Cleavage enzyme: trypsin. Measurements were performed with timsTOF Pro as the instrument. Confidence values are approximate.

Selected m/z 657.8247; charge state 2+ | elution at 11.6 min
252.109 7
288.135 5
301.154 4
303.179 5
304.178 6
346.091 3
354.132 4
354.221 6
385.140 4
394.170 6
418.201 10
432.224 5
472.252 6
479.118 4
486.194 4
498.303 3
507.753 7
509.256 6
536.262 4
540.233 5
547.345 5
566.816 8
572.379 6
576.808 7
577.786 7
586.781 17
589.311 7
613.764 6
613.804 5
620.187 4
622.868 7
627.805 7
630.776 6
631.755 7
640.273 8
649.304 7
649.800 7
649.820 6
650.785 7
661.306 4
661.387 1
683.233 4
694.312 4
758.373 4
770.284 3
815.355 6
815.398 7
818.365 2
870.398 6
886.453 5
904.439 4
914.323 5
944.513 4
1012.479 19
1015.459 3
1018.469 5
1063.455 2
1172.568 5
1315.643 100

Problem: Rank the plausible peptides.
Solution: AATGQAGPKDDQR
Confidence in the match: secure, 99%
Could also be: none

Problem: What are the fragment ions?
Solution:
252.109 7 ?
288.135 5 ?
301.154 4 b4
303.179 5 y2
304.178 6 ?
346.091 3 ?
354.132 4 ?
354.221 6 ?
385.140 4 ?
394.170 6 ?
418.201 10 y3
432.224 5 ?
472.252 6 ?
479.118 4 ?
486.194 4 ?
498.303 3 ?
507.753 7 y9(2+)
509.256 6 ?
536.262 4 y10(2+)
540.233 5 b7-NH3
547.345 5 ?
566.816 8 ?
572.379 6 ?
576.808 7 ?
577.786 7 y11-H2O(2+)
586.781 17 y11(2+)
589.311 7 ?
613.764 6 ?
613.804 5 y12-NH3(2+)
620.187 4 ?
622.868 7 ?
627.805 7 ?
630.776 6 ?
631.755 7 ?
640.273 8 ?
649.304 7 precursor-NH3(2+)
649.800 7 precursor-NH3(2+) M+1
649.820 6 ?
650.785 7 ?
661.306 4 ?
661.387 1 ?
683.233 4 ?
694.312 4 ?
758.373 4 y6
770.284 3 ?
815.355 6 ?
815.398 7 y7
818.365 2 ?
870.398 6 ?
886.453 5 y8
904.439 4 ?
914.323 5 ?
944.513 4 ?
1012.479 19 b11
1015.459 3 ?
1018.469 5 ?
1063.455 2 ?
1172.568 5 y11
1315.643 100 ?

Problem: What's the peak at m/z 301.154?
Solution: The peak at m/z 301.154 belongs to b4, i.e. the first 4 residues (AATG), charge 1+.

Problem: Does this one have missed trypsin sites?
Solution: 1 skipped, after K9.